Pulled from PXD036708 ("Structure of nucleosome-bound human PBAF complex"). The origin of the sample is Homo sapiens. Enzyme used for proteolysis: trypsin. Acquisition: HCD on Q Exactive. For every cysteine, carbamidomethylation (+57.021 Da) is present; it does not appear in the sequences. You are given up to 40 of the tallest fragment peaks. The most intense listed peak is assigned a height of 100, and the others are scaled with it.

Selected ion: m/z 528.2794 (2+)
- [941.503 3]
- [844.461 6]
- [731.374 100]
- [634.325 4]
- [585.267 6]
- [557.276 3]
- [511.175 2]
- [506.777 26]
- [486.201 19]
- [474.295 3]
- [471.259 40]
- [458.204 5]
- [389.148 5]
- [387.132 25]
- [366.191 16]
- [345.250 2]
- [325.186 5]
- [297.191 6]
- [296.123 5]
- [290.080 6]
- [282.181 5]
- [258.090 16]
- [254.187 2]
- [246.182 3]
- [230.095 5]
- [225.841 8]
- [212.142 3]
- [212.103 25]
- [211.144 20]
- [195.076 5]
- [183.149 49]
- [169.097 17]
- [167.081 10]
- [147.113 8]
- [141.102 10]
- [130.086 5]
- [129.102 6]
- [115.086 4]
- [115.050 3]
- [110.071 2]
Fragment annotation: b1 = 115.050, y1-H2O = 129.102, y1-NH3 = 130.086, y1 = 147.113, internal PI-CO = 183.149, internal PI = 211.144, b2 = 212.103, internal PC-CO = 230.095, y2 = 246.182, internal PC = 258.090, internal CE = 290.080, a3 = 297.191, b3 = 325.186, y3 = 345.250, y6++ = 366.191, internal PCE = 387.132, internal CEV = 389.148, y8++ = 471.259, y4 = 474.295, internal PCEV = 486.201, internal PCEVV = 585.267, y5 = 634.325, y6 = 731.374, y7 = 844.461, y8 = 941.503
Call: (+43.01)-APIPCEVVK
How sure: probable
Modifications: carbamylation on the N-terminus | Calculated monoisotopic mass: 1054.5481 Da | Bonds covered: 8 of 8 | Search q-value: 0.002 | Source protein: AT-rich interactive domain-containing protein 2 (ARID2, Q68CP9) | Position in protein: 707-715 | Neutral mass: 1054.544 Da | Residues the ladder does not order: none